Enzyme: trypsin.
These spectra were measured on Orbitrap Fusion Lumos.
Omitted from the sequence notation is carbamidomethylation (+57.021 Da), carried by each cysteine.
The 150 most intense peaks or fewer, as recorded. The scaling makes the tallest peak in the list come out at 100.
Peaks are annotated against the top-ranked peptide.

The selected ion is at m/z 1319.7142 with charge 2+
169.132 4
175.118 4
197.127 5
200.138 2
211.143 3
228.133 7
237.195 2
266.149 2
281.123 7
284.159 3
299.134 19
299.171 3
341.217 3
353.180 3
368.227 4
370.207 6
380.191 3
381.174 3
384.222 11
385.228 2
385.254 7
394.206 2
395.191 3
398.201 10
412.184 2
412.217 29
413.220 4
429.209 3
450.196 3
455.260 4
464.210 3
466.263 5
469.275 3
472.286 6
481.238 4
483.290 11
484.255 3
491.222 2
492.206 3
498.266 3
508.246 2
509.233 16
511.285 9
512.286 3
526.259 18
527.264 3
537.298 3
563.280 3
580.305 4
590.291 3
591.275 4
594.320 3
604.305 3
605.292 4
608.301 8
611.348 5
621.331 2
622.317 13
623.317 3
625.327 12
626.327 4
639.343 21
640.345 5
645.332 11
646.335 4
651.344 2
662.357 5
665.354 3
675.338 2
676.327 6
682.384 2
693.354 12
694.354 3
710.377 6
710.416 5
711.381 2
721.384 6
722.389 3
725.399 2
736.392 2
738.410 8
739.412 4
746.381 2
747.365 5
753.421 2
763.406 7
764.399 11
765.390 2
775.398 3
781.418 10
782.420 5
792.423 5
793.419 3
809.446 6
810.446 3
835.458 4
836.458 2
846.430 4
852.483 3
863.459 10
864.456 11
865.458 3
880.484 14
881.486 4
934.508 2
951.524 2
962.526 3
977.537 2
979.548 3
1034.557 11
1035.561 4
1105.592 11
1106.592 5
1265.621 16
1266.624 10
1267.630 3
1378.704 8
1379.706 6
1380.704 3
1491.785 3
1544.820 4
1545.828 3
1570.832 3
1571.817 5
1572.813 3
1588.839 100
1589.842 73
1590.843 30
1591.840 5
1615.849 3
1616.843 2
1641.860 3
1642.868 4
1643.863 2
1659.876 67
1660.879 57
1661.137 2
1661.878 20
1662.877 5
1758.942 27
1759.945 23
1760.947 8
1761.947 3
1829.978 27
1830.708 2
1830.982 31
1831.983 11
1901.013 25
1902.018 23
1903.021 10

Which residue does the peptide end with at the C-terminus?
Arginine, i.e. R.

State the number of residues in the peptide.
Length: 25 residues.

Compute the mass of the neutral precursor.
First m/z − 1.00728, then × 2: 2637.414 Da.

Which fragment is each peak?
175.118 [y1 +R], 385.254 [y3 +PL], 472.286 [y4 +S], 662.357 [y5 +W(+3.99)], 763.406 [y6 +T], 864.456 [y7 +T], 977.537 [y8 +I], 1034.557 [y9 +G], 1105.592 [y10 +A], 1265.621 [y11 +C], 1378.704 [y12 +L], 1491.785 [y13 +L], 1588.839 [y14 +P], 1659.876 [y15 +A], 1758.942 [y16 +V], 1829.978 [y17 +A], 1901.013 [y18 +A], 197.127 [b2 +VP], 284.159 [b3 +S], 398.201 [b4 +N], 511.285 [b5 +L], 625.327 [b6 +N], 738.410 [b7 +L], 809.446 [b8 +A], 880.484 [b9 +A], 979.548 [b10 +V], 368.227 [y3-NH3], 455.260 [y4-NH3], 645.332 [y5-NH3], 746.381 [y6-NH3], 1570.832 [y14-H2O], 1571.817 [y14-NH3], 1641.860 [y15-H2O], 266.149 [b3-H2O], 380.191 [b4-H2O], 381.174 [b4-NH3], 608.301 [b6-NH3], 721.384 [b7-NH3], 792.423 [b8-NH3], 863.459 [b9-NH3], 962.526 [b10-NH3], 169.132 [a2], 370.207 [a4], 483.290 [a5], 710.416 [a7], 852.483 [a9], 200.138 [internal-NL-CO], 211.143 [internal-PL], 228.133 [internal-NL], 281.123 [internal-PSN-H2O], 299.134 [internal-PSN], 299.171 [internal-NLA], 341.217 [internal-LNL], 412.217 [internal-PSNL], 429.209 [internal-SNLN], 484.255 [internal-PLLC], 526.259 [internal-PSNLN], 639.343 [internal-PSNLNL], 413.220 [internal-PSNL isotope], 512.286 [b5 isotope], 527.264 [internal-PSNLN isotope], 626.327 [b6 isotope], 640.345 [internal-PSNLNL isotope], 646.335 [y5-NH3 isotope], 722.389 [b7-NH3 isotope], 739.412 [b7 isotope], 810.446 [b8 isotope], 865.458 [y7 isotope], 881.486 [b9 isotope], 1035.561 [y9 isotope], 1106.592 [y10 isotope], 1266.624 [y11 isotope], 1267.630 [y11 2nd isotope], 1379.706 [y12 isotope], 1380.704 [y12 2nd isotope], 1572.813 [y14-NH3 isotope], 1589.842 [y14 isotope], 1590.843 [y14 2nd isotope], 1591.840 [y14 3rd isotope], 1642.868 [y15-H2O isotope], 1643.863 [y15-H2O 2nd isotope], 1660.879 [y15 isotope], 1661.878 [y15 2nd isotope], 1662.877 [y15 3rd isotope], 1759.945 [y16 isotope], 1760.947 [y16 2nd isotope], 1761.947 [y16 3rd isotope], 1830.982 [y17 isotope], 1831.983 [y17 2nd isotope], 1902.018 [y18 isotope], 1903.021 [y18 2nd isotope]

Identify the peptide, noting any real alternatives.
VPSNLNLAAVAPLLCAGITTW(+3.99)SPLR
Estimated probability: 0.90

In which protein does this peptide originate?
Alcohol dehydrogenase GroES domain protein (Fjoh_3293, A5FER6), residues 147 to 171.

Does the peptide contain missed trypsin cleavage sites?
No.

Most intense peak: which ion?
Identity of m/z 1588.839: y14 - the last 14 residues (PLLCAGITTWSPLR), charge 1+.

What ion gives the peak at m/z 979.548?
The annotation at m/z 979.548 is b10, which stands for the first 10 residues (VPSNLNLAAV), charge 1+.